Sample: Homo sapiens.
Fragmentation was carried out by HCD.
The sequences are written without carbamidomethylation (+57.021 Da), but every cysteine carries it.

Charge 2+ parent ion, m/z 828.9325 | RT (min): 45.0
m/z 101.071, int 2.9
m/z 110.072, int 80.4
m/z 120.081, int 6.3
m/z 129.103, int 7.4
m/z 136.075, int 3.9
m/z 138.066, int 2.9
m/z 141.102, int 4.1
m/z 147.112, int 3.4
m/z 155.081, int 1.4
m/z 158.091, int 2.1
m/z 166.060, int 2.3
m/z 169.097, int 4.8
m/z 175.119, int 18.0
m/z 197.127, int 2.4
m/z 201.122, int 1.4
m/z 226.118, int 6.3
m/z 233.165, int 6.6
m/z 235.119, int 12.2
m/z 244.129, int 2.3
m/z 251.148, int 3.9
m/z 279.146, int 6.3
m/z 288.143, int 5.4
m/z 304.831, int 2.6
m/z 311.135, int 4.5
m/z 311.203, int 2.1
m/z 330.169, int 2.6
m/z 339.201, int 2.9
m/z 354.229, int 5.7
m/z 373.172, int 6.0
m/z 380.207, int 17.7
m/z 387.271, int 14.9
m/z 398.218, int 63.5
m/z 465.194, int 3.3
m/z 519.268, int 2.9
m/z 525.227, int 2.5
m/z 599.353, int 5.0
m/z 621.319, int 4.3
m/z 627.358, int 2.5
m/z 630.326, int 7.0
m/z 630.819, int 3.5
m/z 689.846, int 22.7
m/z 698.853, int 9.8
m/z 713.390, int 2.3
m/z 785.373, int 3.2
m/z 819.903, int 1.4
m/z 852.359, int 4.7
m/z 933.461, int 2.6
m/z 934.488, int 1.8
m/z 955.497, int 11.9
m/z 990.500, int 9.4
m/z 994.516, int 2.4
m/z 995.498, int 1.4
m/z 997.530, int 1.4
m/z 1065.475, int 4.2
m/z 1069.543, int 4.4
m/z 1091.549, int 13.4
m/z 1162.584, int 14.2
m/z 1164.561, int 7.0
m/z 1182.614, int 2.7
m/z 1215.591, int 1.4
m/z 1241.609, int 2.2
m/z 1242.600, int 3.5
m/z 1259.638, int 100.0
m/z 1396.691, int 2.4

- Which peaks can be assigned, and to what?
  110.072: imm H | 120.081: imm F | 136.075: imm Y | 141.102: int. PA-CO | 158.091: y1-NH3 | 169.097: int. PA | 175.119: y1 | 233.165: a2 | 235.119: int. HP | 251.148: int. IH | 380.207: b3-H2O | 387.271: y3 | 398.218: b3 | 599.353: y5 | 621.319: y12-H2O^2 | 630.326: y12^2 | 689.846: y13-H2O^2 | 698.853: y13^2 | 713.390: y6 | 990.500: y9 | 1091.549: y10 | 1162.584: y11 | 1242.600: y12-NH3 | 1259.638: y12 | 1396.691: y13

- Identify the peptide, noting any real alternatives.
  FIHPATGGYNPDLVR
Certainty: high

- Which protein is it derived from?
  Filamin-B (FLNB, O75369), residues 635 to 649.